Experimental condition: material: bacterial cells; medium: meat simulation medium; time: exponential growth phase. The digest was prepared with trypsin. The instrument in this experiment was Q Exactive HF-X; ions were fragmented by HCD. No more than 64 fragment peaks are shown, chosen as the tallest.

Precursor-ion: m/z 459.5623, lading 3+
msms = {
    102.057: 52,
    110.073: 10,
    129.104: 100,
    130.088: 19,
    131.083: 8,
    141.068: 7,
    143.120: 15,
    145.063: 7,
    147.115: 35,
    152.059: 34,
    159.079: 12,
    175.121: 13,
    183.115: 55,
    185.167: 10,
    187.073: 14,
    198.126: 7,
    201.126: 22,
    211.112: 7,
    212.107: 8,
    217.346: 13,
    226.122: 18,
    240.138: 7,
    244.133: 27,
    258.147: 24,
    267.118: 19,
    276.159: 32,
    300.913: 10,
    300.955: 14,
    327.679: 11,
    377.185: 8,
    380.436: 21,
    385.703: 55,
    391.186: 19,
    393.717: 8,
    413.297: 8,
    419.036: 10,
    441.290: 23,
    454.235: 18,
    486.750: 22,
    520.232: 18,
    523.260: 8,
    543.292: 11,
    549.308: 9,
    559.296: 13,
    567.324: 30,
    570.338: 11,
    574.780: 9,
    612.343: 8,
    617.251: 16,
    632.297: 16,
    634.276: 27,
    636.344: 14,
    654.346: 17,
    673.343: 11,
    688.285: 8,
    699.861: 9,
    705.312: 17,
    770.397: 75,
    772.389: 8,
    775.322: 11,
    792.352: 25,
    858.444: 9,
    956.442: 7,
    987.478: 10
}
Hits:
  EVDKISANEDEK, 99%
Elemental formula: C56H93N15O25
Calculated mass: 1375.6467 Da
Matched intensity: 43%
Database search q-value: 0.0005
Protein: Carbamoyl phosphate synthase large chain (carB, A0A7Z8G4P0)
Taxon: Carnobacterium divergens
Precursor neutral mass: 1375.665 Da
Marked peaks: 129.104 is y1-18, 102.057 is a1, 147.115 is y1, 276.159 is y2, 567.324 is b5-18, 634.276 is y5, 792.352 is y7, 258.147 is y2-18, 201.126 is a2, 391.186 is y3, 130.088 is y1-17, 520.232 is y4, 454.235 is b4-18, 654.346 is b6-18, 705.312 is y6, 617.251 is y5-17, 775.322 is y7-17, 327.679 is b6-18^2, 574.780 is y10^2, 688.285 is y6-17, 211.112 is b2-18